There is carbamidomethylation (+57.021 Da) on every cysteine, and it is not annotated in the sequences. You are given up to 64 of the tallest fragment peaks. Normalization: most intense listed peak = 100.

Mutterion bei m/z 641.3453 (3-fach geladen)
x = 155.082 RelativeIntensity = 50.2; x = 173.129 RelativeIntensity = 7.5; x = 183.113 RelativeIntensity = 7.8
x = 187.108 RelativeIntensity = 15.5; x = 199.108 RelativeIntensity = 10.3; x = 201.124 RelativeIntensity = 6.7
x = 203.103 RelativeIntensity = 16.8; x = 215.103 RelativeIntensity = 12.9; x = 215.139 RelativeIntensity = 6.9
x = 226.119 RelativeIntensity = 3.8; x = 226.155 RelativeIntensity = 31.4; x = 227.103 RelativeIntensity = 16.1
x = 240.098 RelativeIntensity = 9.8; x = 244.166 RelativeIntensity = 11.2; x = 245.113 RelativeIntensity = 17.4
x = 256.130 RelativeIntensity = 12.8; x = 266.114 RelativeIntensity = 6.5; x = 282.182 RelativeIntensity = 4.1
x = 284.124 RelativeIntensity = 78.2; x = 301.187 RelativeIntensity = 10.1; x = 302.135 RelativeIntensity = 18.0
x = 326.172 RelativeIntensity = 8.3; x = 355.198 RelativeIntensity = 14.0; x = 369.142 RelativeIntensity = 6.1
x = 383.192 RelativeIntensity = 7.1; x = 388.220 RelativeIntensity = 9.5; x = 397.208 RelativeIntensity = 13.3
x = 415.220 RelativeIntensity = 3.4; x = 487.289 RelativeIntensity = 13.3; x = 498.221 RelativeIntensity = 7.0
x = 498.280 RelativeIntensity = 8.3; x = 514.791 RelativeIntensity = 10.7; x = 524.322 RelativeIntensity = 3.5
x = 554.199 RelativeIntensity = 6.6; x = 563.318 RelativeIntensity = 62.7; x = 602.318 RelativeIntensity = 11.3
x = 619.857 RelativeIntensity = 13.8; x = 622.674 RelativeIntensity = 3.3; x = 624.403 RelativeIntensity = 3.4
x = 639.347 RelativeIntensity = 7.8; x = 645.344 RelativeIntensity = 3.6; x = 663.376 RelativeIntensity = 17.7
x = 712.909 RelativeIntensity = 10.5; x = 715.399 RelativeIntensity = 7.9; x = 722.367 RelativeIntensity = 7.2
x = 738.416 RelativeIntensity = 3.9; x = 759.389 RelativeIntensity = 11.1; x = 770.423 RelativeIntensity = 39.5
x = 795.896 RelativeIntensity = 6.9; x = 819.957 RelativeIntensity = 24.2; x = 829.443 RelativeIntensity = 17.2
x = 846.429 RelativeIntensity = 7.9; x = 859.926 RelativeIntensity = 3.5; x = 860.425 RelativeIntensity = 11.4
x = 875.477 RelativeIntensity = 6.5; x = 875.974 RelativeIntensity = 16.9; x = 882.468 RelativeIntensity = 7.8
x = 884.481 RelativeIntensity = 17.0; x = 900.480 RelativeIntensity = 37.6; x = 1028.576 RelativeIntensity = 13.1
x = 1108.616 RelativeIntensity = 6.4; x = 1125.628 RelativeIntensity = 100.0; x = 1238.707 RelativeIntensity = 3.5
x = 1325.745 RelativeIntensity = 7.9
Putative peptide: GPEVDVSLPKANIDVSGPK
Certainty: firm, 99%
Close rivals: n/a
Calculated mass: 1921.0157 Da
Precursor error: -0.8 ppm
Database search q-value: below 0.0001
Protein match: AHNAK nucleoprotein (Ahnak, E9Q616)
Taxon: Mus musculus
Precursor neutral mass: 1921.014 Da
Assignments:
x = 155.082 RelativeIntensity = 50.2 id = b2; x = 173.129 RelativeIntensity = 7.5 id = SL-CO internal; x = 183.113 RelativeIntensity = 7.8 id = SL-H2O internal
x = 187.108 RelativeIntensity = 15.5 id = VS internal; x = 199.108 RelativeIntensity = 10.3 id = PE-CO internal; x = 201.124 RelativeIntensity = 6.7 id = SL internal
x = 203.103 RelativeIntensity = 16.8 id = unknown; x = 215.103 RelativeIntensity = 12.9 id = VD internal; x = 215.139 RelativeIntensity = 6.9 id = unknown
x = 226.119 RelativeIntensity = 3.8 id = unknown; x = 226.155 RelativeIntensity = 31.4 id = y2-H2O; x = 227.103 RelativeIntensity = 16.1 id = PE internal
x = 240.098 RelativeIntensity = 9.8 id = unknown; x = 244.166 RelativeIntensity = 11.2 id = y2; x = 245.113 RelativeIntensity = 17.4 id = unknown
x = 256.130 RelativeIntensity = 12.8 id = a3; x = 266.114 RelativeIntensity = 6.5 id = b3-H2O; x = 282.182 RelativeIntensity = 4.1 id = unknown
x = 284.124 RelativeIntensity = 78.2 id = b3; x = 301.187 RelativeIntensity = 10.1 id = y3; x = 302.135 RelativeIntensity = 18.0 id = DVS internal
x = 326.172 RelativeIntensity = 8.3 id = PEV internal; x = 355.198 RelativeIntensity = 14.0 id = a4; x = 369.142 RelativeIntensity = 6.1 id = unknown
x = 383.192 RelativeIntensity = 7.1 id = b4; x = 388.220 RelativeIntensity = 9.5 id = y4; x = 397.208 RelativeIntensity = 13.3 id = unknown
x = 415.220 RelativeIntensity = 3.4 id = DVSL internal; x = 487.289 RelativeIntensity = 13.3 id = y5; x = 498.221 RelativeIntensity = 7.0 id = b5
x = 498.280 RelativeIntensity = 8.3 id = unknown; x = 514.791 RelativeIntensity = 10.7 id = y10^2; x = 524.322 RelativeIntensity = 3.5 id = PKANI internal
x = 554.199 RelativeIntensity = 6.6 id = unknown; x = 563.318 RelativeIntensity = 62.7 id = y11^2; x = 602.318 RelativeIntensity = 11.3 id = y6
x = 619.857 RelativeIntensity = 13.8 id = y12^2; x = 622.674 RelativeIntensity = 3.3 id = unknown; x = 624.403 RelativeIntensity = 3.4 id = unknown
x = 639.347 RelativeIntensity = 7.8 id = PKANID internal; x = 645.344 RelativeIntensity = 3.6 id = unknown; x = 663.376 RelativeIntensity = 17.7 id = y13^2
x = 712.909 RelativeIntensity = 10.5 id = y14^2; x = 715.399 RelativeIntensity = 7.9 id = y7; x = 722.367 RelativeIntensity = 7.2 id = unknown
x = 738.416 RelativeIntensity = 3.9 id = unknown; x = 759.389 RelativeIntensity = 11.1 id = unknown; x = 770.423 RelativeIntensity = 39.5 id = y15^2
x = 795.896 RelativeIntensity = 6.9 id = unknown; x = 819.957 RelativeIntensity = 24.2 id = y16^2; x = 829.443 RelativeIntensity = 17.2 id = y8
x = 846.429 RelativeIntensity = 7.9 id = unknown; x = 859.926 RelativeIntensity = 3.5 id = unknown; x = 860.425 RelativeIntensity = 11.4 id = unknown
x = 875.477 RelativeIntensity = 6.5 id = y17-H2O^2; x = 875.974 RelativeIntensity = 16.9 id = y17-NH3^2; x = 882.468 RelativeIntensity = 7.8 id = y9-H2O
x = 884.481 RelativeIntensity = 17.0 id = y17^2; x = 900.480 RelativeIntensity = 37.6 id = y9; x = 1028.576 RelativeIntensity = 13.1 id = y10
x = 1108.616 RelativeIntensity = 6.4 id = unknown; x = 1125.628 RelativeIntensity = 100.0 id = y11; x = 1238.707 RelativeIntensity = 3.5 id = y12
x = 1325.745 RelativeIntensity = 7.9 id = y13

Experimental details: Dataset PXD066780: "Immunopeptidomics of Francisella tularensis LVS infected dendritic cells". The study identifies MHC class II peptides from Francisella tularensis presented by mouse bone marrow-derived dendritic cells infected with the LVS strain or its dsbA deletion mutant, with lipopolysaccharide-stimulated uninfected cells as controls. It also compares the proteomes of in vitro cultured LVS and LVS dsbA mutant bacteria by label-free quantitation. Digestion: none; peptides measured without protease treatment. Spectra were acquired on Q Exactive.